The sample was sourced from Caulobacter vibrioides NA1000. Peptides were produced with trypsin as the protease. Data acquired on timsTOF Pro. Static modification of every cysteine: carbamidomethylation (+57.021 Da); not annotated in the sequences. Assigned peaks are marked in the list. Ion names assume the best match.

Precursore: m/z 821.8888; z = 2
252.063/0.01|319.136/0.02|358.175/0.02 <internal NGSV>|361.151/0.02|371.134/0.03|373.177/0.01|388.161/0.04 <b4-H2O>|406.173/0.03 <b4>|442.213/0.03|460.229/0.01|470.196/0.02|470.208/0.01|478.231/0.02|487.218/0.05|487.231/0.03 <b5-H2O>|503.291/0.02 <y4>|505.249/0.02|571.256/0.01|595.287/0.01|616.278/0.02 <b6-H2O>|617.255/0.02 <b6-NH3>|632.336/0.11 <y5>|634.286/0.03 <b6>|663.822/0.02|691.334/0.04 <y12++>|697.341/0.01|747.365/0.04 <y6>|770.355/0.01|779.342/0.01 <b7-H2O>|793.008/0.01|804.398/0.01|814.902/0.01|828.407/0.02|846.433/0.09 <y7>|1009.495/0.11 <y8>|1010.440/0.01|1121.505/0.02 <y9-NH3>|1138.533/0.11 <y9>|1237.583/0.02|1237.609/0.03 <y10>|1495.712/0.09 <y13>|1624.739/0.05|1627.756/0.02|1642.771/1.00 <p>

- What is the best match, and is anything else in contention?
  FNGSVEYVDEEKAR
Match probability: 99%
Close rivals: -

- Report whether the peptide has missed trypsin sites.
  1 found, after K12.